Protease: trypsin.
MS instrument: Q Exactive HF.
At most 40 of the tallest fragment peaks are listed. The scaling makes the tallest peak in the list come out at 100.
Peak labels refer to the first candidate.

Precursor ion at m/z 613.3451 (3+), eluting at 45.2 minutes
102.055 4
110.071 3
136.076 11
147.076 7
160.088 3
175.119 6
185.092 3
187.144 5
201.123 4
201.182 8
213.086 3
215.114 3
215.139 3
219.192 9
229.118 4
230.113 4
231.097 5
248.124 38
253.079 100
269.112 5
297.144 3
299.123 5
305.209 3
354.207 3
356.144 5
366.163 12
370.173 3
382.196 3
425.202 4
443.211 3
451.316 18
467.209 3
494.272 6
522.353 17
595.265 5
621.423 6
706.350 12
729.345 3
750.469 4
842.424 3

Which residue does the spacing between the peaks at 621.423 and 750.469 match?
The gap equals 129.046 and corresponds to glutamate (E), which has a residue mass of 129.043.

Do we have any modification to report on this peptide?
Yes, the peptide carries an iTRAQ 8-plex tag on K13.

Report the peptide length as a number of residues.
A total of 13 residues.

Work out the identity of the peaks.
E immonium = 102.055 | a2 = 187.144 | b2 = 215.139 | y1 = 451.316 | y2 = 522.353 | y3 = 621.423 | b6 = 729.345 | y4 = 750.469 | b7 = 842.424

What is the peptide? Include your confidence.
TLEQQELFVEVAK(+304.21) [99%]

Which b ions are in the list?
b2, b6 and b7.

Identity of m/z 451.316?
m/z: 451.316 | Ion: y1 | Description: the last residue (K), charge 1+